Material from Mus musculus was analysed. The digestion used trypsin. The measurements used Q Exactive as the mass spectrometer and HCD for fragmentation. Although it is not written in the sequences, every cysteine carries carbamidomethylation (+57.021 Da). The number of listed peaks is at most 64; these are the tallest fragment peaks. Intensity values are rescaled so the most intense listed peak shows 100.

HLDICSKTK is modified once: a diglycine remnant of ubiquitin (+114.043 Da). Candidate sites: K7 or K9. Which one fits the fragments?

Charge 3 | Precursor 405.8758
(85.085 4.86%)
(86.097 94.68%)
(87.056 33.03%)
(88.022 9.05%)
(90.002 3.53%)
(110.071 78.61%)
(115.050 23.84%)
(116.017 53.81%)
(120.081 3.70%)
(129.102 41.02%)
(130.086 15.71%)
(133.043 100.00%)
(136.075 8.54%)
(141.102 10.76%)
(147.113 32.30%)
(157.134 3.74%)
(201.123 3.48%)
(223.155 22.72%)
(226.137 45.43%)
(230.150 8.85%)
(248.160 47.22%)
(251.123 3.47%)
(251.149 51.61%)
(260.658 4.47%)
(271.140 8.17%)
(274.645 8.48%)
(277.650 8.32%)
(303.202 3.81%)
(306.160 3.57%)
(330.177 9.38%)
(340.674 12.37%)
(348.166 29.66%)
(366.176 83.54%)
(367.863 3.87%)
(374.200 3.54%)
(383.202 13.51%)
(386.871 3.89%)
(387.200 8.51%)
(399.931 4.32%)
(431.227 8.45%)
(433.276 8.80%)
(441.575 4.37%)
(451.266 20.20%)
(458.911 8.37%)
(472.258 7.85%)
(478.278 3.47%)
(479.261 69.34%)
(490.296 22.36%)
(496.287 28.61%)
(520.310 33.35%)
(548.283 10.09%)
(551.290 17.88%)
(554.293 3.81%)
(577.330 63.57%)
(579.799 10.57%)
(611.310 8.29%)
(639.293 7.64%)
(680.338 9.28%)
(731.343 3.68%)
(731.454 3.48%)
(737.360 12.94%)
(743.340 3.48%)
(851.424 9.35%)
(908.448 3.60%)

Judged by y1 at 147.113 and y2 at 248.160, the fit is to K7 and not to K9. The position is K7, as in HLDICSK[+114.0429]TK.

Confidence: 99%
Ion assignments:
| m/z | ion |
|---|---|
| 86.097 | L/I immonium |
| 110.071 | H immonium |
| 129.102 | y1-H2O |
| 130.086 | y1-NH3 |
| 133.043 | C(cam) immonium |
| 147.113 | y1 |
| 223.155 | a2 |
| 230.150 | y2-H2O |
| 248.160 | y2 |
| 251.149 | b2 |
| 330.177 | int(SK[+114.0429]) |
| 348.166 | b3-H2O |
| 366.176 | b3 |
| 431.227 | int(SK[+114.0429]T) |
| 451.266 | a4 |
| 479.261 | b4 |
| 490.296 | y3 |
| 577.330 | y4 |
| 639.293 | b5 |
| 737.360 | y5 |